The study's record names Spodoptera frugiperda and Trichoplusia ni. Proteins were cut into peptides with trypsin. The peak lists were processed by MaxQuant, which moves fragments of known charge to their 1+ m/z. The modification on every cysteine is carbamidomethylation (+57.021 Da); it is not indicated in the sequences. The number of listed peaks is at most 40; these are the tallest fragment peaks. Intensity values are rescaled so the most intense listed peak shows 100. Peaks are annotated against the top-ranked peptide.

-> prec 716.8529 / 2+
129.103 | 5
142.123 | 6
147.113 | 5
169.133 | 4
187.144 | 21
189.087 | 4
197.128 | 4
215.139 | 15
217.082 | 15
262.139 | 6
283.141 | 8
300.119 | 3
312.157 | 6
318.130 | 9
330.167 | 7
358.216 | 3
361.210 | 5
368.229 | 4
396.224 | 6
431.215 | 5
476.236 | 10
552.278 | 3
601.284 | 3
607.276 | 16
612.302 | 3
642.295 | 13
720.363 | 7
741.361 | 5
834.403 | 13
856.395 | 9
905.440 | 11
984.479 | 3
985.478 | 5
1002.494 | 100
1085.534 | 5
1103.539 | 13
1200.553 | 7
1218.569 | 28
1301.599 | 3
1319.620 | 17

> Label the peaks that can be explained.
147.113 → y1
262.139 → y2
361.210 → y3
476.236 → y4
607.276 → y5
720.363 → y6
834.403 → y7
905.440 → y8
1002.494 → y9
1103.539 → y10
552.278 → y10++
1218.569 → y11
1319.620 → y12
215.139 → b2
330.167 → b3
431.215 → b4
129.103 → y1-H2O
984.479 → y9-H2O
1085.534 → y10-H2O
1200.553 → y11-H2O
1301.599 → y12-H2O
197.128 → b2-H2O
312.157 → b3-H2O
187.144 → a2
189.087 → int. TD-CO
217.082 → int. TD
283.141 → int. PAN
300.119 → int. TDT-H2O
318.130 → int. TDT
396.224 → int. PANI
642.295 → int. PANIMD

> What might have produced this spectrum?
ITDTPANIMDVDK
Match confidence: 99%